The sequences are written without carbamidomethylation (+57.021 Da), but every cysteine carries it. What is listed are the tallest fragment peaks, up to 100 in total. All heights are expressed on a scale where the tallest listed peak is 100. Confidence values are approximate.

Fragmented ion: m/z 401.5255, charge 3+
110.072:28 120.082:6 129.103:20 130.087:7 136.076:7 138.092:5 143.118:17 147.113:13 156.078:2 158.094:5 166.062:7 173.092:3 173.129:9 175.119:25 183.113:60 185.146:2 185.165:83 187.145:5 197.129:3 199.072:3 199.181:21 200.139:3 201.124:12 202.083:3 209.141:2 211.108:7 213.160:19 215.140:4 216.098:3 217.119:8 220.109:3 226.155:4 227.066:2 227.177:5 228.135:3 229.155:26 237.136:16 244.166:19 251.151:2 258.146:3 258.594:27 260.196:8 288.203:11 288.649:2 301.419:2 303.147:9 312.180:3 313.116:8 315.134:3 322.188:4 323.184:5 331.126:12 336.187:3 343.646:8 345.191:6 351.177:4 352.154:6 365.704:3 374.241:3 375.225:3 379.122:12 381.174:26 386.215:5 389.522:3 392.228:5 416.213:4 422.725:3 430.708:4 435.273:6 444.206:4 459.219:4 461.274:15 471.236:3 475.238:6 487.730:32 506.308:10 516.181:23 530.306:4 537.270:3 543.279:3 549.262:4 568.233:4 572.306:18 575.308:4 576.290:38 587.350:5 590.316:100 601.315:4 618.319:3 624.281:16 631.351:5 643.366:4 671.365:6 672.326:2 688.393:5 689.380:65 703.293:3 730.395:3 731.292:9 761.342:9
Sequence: EVGGVHGCYPK
Match confidence: almost certain, 99%
Elemental formula: C52H79N15O16S | Monoisotopic mass: 1201.5550 Da | Mass error: -0.3 ppm | Bonds covered: 7 of 10 | Protein: Zonadhesin, like isoform X1 (zanl, A0AC58FX22) | Species: Danio rerio
Marked peaks:
- immonium H, 110.072
- y1-H2O, 129.103
- y1-NH3, 130.087
- immonium Y, 136.076
- y1, 147.113
- a2, 201.124
- b2-H2O, 211.108
- y2-H2O, 226.155
- y2, 244.166
- a3, 258.146
- y6++, 381.174
- y7++, 430.708
- y8++, 459.219
- y9++, 487.730
- y5, 624.281
- y6, 761.342

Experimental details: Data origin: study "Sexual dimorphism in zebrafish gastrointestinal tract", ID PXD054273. The sample comes from Danio rerio. Experimental condition: material: gastrointestinal tract. Digestion protease: trypsin. The mass spectrometer used was Q Exactive HF, with HCD as the fragmentation method.